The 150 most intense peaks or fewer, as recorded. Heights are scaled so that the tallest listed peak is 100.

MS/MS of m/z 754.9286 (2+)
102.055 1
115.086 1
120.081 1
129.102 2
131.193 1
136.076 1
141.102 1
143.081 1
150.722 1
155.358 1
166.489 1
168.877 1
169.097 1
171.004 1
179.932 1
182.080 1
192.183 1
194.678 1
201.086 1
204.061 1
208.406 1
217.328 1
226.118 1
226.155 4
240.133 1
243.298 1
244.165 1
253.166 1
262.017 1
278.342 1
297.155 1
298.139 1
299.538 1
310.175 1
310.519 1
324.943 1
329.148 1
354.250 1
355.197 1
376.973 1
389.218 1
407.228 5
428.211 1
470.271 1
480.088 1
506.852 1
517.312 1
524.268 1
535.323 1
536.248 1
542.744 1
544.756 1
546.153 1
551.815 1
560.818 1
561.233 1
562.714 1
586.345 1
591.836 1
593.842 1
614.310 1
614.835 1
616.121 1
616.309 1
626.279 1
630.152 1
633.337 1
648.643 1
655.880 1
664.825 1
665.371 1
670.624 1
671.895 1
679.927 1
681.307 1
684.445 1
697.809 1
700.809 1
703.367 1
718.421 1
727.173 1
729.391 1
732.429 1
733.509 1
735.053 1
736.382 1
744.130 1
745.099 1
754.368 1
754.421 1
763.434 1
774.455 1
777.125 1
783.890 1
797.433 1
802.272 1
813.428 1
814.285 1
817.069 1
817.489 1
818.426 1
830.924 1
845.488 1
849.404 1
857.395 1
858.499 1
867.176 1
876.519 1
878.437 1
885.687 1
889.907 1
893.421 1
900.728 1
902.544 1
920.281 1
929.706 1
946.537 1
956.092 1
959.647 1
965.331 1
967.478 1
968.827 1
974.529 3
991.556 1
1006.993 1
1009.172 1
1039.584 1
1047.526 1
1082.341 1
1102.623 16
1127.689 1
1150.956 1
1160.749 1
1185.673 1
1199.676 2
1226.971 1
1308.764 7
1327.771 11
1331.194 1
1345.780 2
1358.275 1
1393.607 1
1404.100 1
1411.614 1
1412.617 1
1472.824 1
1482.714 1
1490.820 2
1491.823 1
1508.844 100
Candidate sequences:
1) AEIRYLVEKPKY, 0.99
Modified residues: none
Formula: C71H113N17O19
Explained intensity: 84%
Backbone bonds with an ion: 9 of 11
Protein match: Actin-related protein 10 (ACTR10, Q9NZ32)
Taxon: Homo sapiens
Order not shown by the fragments: A1-E2, I3-R4
Fragment ions: 102.055 -> immonium E | 136.076 -> immonium Y | 182.080 -> y1 | 201.086 -> b2 | 310.175 -> y2 | 354.250 -> int KPK | 355.197 -> int EKP | 389.218 -> y3-H2O | 407.228 -> y3 | 470.271 -> b4 | 517.312 -> y4-H2O | 535.323 -> y4 | 551.815 -> b9++ | 616.309 -> b5-NH3 | 633.337 -> b5 | 655.880 -> b11-NH3++ | 729.391 -> b6-NH3 | 763.434 -> y6 | 817.489 -> a7 | 845.488 -> b7 | 858.499 -> y7-H2O | 876.519 -> y7 | 946.537 -> a8 | 974.529 -> b8 | 1039.584 -> y8 | 1102.623 -> b9 | 1199.676 -> b10 | 1308.764 -> y10 | 1327.771 -> b11 | 1508.844 -> prec

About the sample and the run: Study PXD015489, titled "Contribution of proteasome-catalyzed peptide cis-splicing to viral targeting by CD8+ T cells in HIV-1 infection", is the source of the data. Taxon: Homo sapiens. Cells lysed, HLA-I complexes immunoprecipitated with W6/32, peptides acid-eluted, RP-HPLC fractionated (odd/even pools without beta2-microglobulin), label-free LC-MS/MS on Orbitrap Fusion Lumos with de novo sequencing. The sample: strain: C8166; material: T cell line cells; treatment: uninfected; extract: HLA class I-bound peptides (W6/32 immunoprecipitation). Sample preparation did not include digestion with a protease. The spectra were recorded on Orbitrap Fusion Lumos.